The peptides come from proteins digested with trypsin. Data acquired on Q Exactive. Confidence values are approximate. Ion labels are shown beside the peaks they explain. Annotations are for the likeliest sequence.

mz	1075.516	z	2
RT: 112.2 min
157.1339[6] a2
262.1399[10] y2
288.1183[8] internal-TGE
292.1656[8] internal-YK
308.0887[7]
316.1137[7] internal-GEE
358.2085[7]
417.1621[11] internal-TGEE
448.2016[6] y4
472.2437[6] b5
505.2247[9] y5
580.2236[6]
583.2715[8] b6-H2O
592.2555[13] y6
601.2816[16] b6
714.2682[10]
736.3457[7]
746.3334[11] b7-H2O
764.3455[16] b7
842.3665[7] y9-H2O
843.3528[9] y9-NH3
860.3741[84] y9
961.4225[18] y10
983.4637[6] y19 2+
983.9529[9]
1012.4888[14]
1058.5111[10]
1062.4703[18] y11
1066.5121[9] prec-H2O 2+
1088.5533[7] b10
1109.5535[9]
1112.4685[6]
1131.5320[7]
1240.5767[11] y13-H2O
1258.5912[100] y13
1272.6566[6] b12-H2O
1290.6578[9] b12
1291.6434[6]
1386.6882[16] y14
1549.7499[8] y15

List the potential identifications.
1) ALTGEEYKPVTTPGNSGGEDK (confidence 0.99)

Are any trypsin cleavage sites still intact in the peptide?
The peptide contains none.

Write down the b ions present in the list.
b5, b6, b7, b10 and b12.

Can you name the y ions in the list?
y2, y4, y5, y6, y9, y10, y11, y13, y14, y15 and y19.